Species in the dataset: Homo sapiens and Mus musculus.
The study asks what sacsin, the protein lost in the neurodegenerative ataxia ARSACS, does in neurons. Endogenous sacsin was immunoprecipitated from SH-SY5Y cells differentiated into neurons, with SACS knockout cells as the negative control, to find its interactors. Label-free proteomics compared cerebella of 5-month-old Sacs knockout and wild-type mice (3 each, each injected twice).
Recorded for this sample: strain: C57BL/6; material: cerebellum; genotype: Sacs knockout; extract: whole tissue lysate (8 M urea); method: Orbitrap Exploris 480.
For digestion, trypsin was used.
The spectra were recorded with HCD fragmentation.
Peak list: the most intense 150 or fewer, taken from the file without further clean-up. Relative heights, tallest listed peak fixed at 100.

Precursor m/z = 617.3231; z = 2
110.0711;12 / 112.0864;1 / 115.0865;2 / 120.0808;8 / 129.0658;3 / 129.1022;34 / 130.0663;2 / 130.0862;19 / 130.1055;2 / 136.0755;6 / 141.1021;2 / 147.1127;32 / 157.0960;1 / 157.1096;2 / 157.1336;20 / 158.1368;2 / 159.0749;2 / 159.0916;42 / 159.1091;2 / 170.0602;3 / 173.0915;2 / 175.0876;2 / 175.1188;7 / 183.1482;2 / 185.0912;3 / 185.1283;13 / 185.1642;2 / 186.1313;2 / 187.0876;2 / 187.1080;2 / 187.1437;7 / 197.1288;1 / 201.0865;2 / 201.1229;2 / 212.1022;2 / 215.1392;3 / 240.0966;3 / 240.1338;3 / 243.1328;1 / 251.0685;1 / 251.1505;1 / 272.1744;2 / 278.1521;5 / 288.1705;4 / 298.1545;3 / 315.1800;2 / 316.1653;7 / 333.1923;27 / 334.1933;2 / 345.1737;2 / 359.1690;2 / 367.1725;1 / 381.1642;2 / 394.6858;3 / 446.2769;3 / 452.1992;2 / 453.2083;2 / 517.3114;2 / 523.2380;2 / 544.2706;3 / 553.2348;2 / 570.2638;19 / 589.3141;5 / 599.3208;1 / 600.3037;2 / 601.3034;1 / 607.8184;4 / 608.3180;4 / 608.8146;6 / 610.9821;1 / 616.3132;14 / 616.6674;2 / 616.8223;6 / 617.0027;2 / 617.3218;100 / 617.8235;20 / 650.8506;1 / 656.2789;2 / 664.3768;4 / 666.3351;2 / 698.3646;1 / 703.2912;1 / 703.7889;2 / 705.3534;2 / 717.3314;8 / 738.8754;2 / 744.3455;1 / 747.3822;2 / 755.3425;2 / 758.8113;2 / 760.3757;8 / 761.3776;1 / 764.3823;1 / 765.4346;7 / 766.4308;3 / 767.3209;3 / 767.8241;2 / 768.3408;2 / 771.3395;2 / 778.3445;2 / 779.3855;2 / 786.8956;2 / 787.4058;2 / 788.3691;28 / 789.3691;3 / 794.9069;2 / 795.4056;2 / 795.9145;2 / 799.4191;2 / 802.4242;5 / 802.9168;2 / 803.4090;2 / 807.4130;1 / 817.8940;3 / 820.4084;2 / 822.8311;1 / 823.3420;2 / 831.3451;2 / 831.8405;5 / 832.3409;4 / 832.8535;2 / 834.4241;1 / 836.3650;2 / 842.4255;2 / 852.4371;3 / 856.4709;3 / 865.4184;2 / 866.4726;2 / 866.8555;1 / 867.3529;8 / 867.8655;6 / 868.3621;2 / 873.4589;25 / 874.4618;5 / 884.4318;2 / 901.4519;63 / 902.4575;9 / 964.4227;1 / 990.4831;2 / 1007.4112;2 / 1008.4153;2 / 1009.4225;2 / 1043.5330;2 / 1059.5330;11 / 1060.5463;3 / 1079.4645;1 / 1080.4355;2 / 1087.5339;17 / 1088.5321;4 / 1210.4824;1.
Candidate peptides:
* RSPNDFALWK, firm, 99%
Mods: none
Formula: C57H84N16O15
Theoretical neutral mass: 1232.6302 Da
Explained intensity: 67%
Interpreted peaks: 112.0864 (imm(R-NH3)); 120.0808 (imm(F)); 129.1022 (y1-H2O); 130.0862 (y1-NH3); 130.1055 (y1-H2O iso1); 147.1127 (y1); 157.0960 (internal-SP-CO); 157.1336 (internal-AL-CO); 158.1368 (internal-AL-CO iso1); 159.0916 (imm(W)); 185.0912 (internal-SP); 185.1283 (internal-AL); 186.1313 (internal-AL iso1); 212.1022 (internal-PN); 315.1800 (y2-H2O); 316.1653 (y2-NH3); 333.1923 (y2); 334.1933 (y2 iso1); 359.1690 (b6++); 394.6858 (b7++); 446.2769 (y3); 517.3114 (y4); 544.2706 (b9++); 553.2348 (b5-NH3); 570.2638 (b5); 608.3180 (parent-H2O++); 608.8146 (parent-NH3++); 617.3218 (parent++); 617.8235 (parent++ iso1); 664.3768 (y5); 717.3314 (b6); 760.3757 (a7); 761.3776 (a7 iso1); 771.3395 (b7-NH3); 788.3691 (b7); 789.3691 (b7 iso1); 873.4589 (a8); 874.4618 (a8 iso1); 884.4318 (b8-NH3); 901.4519 (b8); 902.4575 (b8 iso1); 1059.5330 (y9-H2O); 1087.5339 (b9); 1088.5321 (b9 iso1)